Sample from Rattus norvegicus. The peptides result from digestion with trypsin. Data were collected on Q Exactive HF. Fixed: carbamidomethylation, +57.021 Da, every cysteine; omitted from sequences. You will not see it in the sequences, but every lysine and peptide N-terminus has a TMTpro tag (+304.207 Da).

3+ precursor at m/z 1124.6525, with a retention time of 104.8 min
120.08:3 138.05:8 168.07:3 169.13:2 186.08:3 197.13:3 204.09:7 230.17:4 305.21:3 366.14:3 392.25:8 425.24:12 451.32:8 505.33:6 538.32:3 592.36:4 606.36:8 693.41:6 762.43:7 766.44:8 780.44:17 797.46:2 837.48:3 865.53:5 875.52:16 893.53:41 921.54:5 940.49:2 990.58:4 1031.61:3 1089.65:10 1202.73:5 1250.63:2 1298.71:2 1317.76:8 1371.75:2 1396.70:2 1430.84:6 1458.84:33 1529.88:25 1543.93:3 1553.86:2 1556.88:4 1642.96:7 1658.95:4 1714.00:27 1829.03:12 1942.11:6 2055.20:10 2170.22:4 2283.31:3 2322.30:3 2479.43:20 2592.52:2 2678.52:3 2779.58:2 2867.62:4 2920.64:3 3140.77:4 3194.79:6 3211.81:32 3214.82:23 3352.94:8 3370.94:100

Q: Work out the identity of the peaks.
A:
893.53: b_6
1458.84: y_10
1714.00: y_13
1529.88: y_11
2479.43: y_20
780.44: b_5
875.52: b_6-H2O
425.24: internal PVLD
1829.03: y_14
1089.65: b_8
2055.20: y_16
451.32: y_1
1317.76: b_10
392.25: b_1
762.43: b_5-H2O
1642.96: y_12
693.41: b_4
1430.84: b_11
505.33: b_2
1942.11: y_15
1202.73: b_9
865.53: a_6
921.54: y_5
2867.62: y_24
1658.95: b_13
990.58: b_7
592.36: b_3
2170.22: y_17
538.32: internal PVLDL
305.21: intact tag
2283.31: y_18
1543.93: b_12
197.13: internal PV
2592.52: y_21
169.13: internal PV-CO

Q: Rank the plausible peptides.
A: SISTSLPVLDLIDAIAPNAVRPEMIK - very strong